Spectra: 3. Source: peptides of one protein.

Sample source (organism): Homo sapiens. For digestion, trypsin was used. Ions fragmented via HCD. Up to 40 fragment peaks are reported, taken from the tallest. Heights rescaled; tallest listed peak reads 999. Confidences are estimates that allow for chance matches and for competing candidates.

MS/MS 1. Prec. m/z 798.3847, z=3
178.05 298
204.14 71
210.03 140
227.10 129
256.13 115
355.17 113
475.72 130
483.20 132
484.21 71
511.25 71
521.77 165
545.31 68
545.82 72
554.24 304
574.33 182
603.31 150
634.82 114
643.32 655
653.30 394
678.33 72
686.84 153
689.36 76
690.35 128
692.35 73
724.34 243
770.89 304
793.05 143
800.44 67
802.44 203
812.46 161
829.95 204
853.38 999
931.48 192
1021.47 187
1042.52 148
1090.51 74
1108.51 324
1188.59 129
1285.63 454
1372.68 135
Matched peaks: y_2 = 204.14 | int. EP = 227.10 | int. PAS = 256.13 | int. PEQ = 355.17 | b_11++ = 475.72 | b_6 = 483.20 | int. PEQE = 484.21 | b_12++ = 511.25 | y_9-NH3++ = 521.77 | b_7 = 554.24 | y_5 = 574.33 | y_11++ = 643.32 | b_8 = 653.30 | y_12-NH3++ = 678.33 | y_12++ = 686.84 | y_6 = 689.36 | b_9 = 724.34 | y_14++ = 770.89 | y_7 = 802.44 | b_10 = 853.38 | y_8 = 931.48 | b_12 = 1021.47 | y_9-NH3 = 1042.52 | b_13 = 1108.51 | y_10 = 1188.59 | y_11 = 1285.63 | y_12 = 1372.68
Call: SGGSGHAVAEPASPEQELDQNKGK
Certainty: very high, 99%
Alternative assignments: none

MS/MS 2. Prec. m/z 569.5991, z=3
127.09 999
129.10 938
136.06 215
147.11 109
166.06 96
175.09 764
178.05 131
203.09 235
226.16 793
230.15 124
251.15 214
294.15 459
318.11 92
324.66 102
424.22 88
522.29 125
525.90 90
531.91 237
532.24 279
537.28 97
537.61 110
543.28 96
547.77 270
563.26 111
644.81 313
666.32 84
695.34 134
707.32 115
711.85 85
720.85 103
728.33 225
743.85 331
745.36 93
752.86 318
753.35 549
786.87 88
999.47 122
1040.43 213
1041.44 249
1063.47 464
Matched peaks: y_1-H2O = 129.10 | y_1 = 147.11 | a_2 = 175.09 | b_2 = 203.09 | y_2-CH4SO = 230.15 | y_2 = 294.15 | b_3 = 318.11 | y_5-H2O++ = 324.66 | y_10++ = 532.24 | y_4 = 537.28 | y_12++ = 644.81 | y_5 = 666.32 | y_13++ = 695.34 | b_14++ = 707.32 | y_14-CH4SO++ = 720.85 | y_14-H2O++ = 743.85 | y_14++ = 752.86 | y_14++ isotope = 753.35 | y_10-CH4SO = 999.47 | y_10 = 1063.47
Call: AMDTPKPAGGDEKDM(ox)K
Certainty: very high, 99%
Alternative assignments: none

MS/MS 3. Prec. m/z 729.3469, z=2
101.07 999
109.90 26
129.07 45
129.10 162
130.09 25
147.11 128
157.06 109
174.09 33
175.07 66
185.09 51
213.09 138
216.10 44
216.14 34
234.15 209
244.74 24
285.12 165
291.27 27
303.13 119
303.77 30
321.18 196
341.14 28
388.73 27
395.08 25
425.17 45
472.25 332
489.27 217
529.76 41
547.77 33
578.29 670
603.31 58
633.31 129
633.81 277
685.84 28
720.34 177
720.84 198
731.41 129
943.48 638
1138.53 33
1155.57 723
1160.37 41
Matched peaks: imm(Q) = 101.07 | y_1-H2O = 129.10 | y_1-NH3 = 130.09 | y_1 = 147.11 | b_2-H2O = 157.06 | b_2 = 175.07 | int. PD-CO = 185.09 | int. PD = 213.09 | int. SQ = 216.10 | y_2-H2O = 216.14 | y_2 = 234.15 | b_3-H2O = 285.12 | b_3 = 303.13 | y_3 = 321.18 | int. QPD = 341.14 | int. PDPD = 425.17 | y_9++ = 472.25 | y_5 = 489.27 | y_10++ = 529.76 | y_11++ = 578.29 | y_6 = 603.31 | y_12-H2O++ = 633.31 | y_12-NH3++ = 633.81 | y_13++ = 685.84 | p-H2O++ = 720.34 | p-NH3++ = 720.84 | y_7 = 731.41 | y_9 = 943.48 | y_11-NH3 = 1138.53 | y_11 = 1155.57
Call: SSQPDPDKNPASSK
Certainty: very high, 99%
Alternative assignments: none

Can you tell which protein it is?
Proliferation marker protein Ki-67 (MKI67, P46013).